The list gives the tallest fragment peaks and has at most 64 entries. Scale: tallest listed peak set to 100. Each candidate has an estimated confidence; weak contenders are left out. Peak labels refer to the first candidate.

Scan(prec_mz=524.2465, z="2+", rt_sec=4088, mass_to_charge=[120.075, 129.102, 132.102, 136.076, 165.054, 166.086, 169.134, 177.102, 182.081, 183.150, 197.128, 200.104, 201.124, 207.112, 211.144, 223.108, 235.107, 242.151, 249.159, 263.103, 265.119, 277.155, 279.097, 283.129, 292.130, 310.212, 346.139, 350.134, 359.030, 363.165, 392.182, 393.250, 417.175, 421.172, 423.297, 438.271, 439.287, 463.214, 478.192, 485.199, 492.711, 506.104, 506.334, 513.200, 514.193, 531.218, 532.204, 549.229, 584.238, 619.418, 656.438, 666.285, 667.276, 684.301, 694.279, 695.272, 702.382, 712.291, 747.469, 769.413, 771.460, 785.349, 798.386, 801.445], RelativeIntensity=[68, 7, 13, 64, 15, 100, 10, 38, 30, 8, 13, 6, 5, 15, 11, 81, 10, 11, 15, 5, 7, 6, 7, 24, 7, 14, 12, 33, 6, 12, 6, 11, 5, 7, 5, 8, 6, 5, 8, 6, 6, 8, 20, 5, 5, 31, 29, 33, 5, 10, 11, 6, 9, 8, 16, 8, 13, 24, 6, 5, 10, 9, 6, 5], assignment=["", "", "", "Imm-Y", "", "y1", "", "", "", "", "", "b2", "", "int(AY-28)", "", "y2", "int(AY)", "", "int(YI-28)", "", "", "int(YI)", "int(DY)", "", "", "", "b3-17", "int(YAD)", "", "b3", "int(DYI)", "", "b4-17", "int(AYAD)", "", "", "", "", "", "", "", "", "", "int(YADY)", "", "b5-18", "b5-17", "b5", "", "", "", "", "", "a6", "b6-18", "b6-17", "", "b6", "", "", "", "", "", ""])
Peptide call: QAYADYIGF [confident]
PTMs: none
Molecular formula: C50H66N10O15
Calculated monoisotopic mass: 1046.4709 Da
Error: +7.2 ppm
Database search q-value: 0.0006
Protein's organism: Homo sapiens
Observed mass: 1046.478 Da
Order not fixed by the main ion series: Q1-A2, A4-D5

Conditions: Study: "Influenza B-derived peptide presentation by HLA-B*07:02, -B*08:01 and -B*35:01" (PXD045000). Biological source: Homo sapiens. Recorded for this sample: strain: C1R.B*35:01; material: B-lymphoblastoid cells; genotype: transfected with HLA-B*35:01; treatment: uninfected; extract: HLA class I peptides immunopurified with W6/32 antibody; fraction: pool 5. Measurement was carried out with no protease digestion. These spectra were measured on Q Exactive.